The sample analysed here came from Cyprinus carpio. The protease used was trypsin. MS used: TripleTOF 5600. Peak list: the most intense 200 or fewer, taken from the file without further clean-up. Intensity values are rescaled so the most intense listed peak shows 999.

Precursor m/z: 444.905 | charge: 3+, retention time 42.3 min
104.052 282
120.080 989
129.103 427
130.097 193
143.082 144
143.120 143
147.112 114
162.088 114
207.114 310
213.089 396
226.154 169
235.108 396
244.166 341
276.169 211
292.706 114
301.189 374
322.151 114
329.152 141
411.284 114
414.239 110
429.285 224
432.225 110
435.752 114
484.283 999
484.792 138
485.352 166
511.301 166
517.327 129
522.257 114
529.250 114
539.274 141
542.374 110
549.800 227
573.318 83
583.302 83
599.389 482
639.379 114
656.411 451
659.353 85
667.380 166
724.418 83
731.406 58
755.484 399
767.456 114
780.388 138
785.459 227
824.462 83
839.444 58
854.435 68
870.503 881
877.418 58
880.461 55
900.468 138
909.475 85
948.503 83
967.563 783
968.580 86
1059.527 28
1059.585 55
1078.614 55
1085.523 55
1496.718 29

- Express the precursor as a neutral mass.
  1331.693 Da [(m/z − 1.00728) × 3].

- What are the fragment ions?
  147.112	y1+ +K
244.166	y2+ +P
301.189	y3+ +G
429.285	y4+ +K
542.374	y5+ +L
656.411	y6+ +N
755.484	y7+ +V
870.503	y8+ +D
435.752	y8++
967.563	y9+ +P
484.283	y9++
549.800	y10++ +M
235.108	b2+ +FS
129.103	y1-H2O+
226.154	y2-H2O+
639.379	y6-NH3+
207.114	a2+
213.089	internal PD
667.380	internal PDVNLK
104.052	imm(M)
120.080	imm(F)

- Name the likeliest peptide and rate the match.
  1. FSMPDVNLKGPK (confident, 99%)

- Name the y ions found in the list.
  y1, y2, y3, y4, y5, y6, y7, y8, y9 and y10.